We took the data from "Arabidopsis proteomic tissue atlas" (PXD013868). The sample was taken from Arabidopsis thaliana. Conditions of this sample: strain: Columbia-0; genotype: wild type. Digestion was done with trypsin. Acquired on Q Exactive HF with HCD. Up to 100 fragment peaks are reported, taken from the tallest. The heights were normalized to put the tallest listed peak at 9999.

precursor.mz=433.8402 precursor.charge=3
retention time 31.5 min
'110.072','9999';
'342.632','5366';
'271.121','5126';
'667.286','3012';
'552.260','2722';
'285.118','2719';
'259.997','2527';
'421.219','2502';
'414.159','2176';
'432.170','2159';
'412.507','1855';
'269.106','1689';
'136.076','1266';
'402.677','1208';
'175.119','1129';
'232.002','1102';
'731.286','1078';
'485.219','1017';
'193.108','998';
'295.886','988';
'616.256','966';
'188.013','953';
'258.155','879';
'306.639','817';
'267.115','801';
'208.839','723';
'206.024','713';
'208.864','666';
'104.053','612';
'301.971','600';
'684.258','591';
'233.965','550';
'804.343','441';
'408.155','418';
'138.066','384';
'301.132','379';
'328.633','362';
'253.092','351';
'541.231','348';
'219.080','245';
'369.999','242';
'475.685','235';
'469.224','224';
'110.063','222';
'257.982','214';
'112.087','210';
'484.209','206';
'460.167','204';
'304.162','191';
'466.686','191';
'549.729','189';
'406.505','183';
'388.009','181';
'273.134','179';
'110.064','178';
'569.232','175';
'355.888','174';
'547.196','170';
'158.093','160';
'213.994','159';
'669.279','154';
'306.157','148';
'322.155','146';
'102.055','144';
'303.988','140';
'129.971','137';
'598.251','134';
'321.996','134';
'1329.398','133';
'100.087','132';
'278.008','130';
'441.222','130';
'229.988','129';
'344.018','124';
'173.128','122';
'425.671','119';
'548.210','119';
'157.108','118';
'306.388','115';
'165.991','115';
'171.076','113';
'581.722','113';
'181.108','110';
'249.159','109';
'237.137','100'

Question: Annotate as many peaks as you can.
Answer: 104.053 -> immonium M, 110.072 -> immonium H, 112.087 -> immonium R-NH3, 136.076 -> immonium Y, 157.108 -> y1-H2O, 158.093 -> y1-NH3, 175.119 -> y1, 253.092 -> internal HD, 258.155 -> y2-CH4SO, 269.106 -> b2, 273.134 -> internal YH-CO, 285.118 -> b4++, 301.132 -> internal YH, 322.155 -> y2, 342.632 -> b5++, 408.155 -> b6++, 412.507 -> precursor-CH4SO+++, 414.159 -> b3-H2O, 421.219 -> y3-CH4SO, 425.671 -> y6-H2O++, 432.170 -> b3, 485.219 -> y3, 541.231 -> a4, 547.196 -> internal MYHD, 549.729 -> y8-CH4SO++, 552.260 -> y4-CH4SO, 569.232 -> b4, 581.722 -> y8++, 598.251 -> y4-H2O, 616.256 -> y4, 667.286 -> y5-CH4SO, 684.258 -> b5, 731.286 -> y5, 804.343 -> y6-CH4SO

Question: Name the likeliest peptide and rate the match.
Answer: HMYHDMYM[Oxidation]R (95%)

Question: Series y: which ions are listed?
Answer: y1, y2, y3, y4, y5 and y8.

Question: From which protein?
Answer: Large ribosomal subunit protein eL19x (RPL19A, Q9SRX2), residues 118 to 126 (other genes whose proteins hold it: 2).

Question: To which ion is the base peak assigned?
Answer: The peak at m/z 110.072 is assigned to immonium H, which represents the immonium ion of histidine.